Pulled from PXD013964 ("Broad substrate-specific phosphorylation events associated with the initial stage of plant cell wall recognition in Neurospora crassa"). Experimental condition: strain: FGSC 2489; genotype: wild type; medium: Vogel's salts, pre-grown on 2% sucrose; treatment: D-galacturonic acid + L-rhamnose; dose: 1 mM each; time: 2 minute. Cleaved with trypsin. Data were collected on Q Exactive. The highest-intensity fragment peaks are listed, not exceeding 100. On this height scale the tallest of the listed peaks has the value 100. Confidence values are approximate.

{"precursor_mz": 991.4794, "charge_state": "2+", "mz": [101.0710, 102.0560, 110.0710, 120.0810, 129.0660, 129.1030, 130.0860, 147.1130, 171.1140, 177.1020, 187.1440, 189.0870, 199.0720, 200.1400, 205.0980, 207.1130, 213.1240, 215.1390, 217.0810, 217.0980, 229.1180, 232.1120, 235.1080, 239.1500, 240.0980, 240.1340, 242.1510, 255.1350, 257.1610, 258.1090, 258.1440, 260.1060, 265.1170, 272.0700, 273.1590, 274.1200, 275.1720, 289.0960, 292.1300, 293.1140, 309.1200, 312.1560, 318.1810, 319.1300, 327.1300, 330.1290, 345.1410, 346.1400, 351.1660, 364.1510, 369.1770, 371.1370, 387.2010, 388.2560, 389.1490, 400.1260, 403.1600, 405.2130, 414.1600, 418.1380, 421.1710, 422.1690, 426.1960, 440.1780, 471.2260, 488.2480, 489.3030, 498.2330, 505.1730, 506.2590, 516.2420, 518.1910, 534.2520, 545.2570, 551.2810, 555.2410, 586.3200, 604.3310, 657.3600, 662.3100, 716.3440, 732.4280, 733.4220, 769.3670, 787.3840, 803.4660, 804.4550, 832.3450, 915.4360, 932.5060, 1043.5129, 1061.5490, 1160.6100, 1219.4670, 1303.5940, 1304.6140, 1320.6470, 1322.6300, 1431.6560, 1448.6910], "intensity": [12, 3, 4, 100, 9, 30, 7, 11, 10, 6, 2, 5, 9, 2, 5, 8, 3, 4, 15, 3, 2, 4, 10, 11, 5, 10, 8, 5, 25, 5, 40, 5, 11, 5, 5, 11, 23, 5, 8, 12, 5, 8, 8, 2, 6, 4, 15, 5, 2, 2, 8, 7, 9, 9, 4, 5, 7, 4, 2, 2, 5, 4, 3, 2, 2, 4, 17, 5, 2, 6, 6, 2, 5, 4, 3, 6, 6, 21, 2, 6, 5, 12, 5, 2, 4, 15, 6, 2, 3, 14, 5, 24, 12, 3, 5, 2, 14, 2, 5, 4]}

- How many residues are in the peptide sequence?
  Peptide length = 17 residues.

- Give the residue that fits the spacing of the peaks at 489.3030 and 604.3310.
  The gap amounts to 115.0280; the matching residue is aspartate (D) at residue mass 115.0269.

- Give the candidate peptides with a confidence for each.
  1. LGFSEQC(+57.02)VEEAKDTIQK, 99%

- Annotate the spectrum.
  y1 147.1130
y2 275.1720
y3 388.2560
y4 489.3030
y5 604.3310
y6 732.4280
y7 803.4660
y8 932.5060
y9 1061.5490
y10 1160.6100
y11 1320.6470
y12 1448.6910
b2 171.1140
b3 318.1810
b4 405.2130
b5 534.2520
b6 662.3100
y1-H2O 129.1030
y1-NH3 130.0860
y2-H2O 257.1610
y2-NH3 258.1440
y5-H2O 586.3200
y12-NH3²⁺ 716.3440
b4-H2O 387.2010
b5-H2O 516.2420
a5 506.2590
int GF-CO 177.1020
int TI-CO 187.1440
int SE-CO 189.0870
int SE-H2O 199.0720
int AK 200.1400
int GF 205.0980
int FS-CO 207.1130
int TI 215.1390
int SE 217.0810
int FS-H2O 217.0980
int VE 229.1180
int C(+57.02)V-CO 232.1120
int FS 235.1080
int EQ-H2O 240.0980
int IQ 242.1510
int EQ 258.1090
int C(+57.02)V 260.1060
int GFS-H2O 274.1200
int QC(+57.02) 289.0960
int GFS 292.1300
int SEQ-H2O 327.1300
int EEA 330.1290
int SEQ 345.1410
int FSE-H2O 346.1400
int FSE 364.1510
int C(+57.02)VE-H2O 371.1370
int C(+57.02)VE 389.1490
int EQC(+57.02)-H2O 400.1260
int EQC(+57.02) 418.1380
int GFSE 421.1710
int SEQC(+57.02) 505.1730
int C(+57.02)VEE 518.1910
imm. Q 101.0710
imm. E 102.0560
imm. F 120.0810

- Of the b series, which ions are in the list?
  b2, b3, b4, b5 and b6.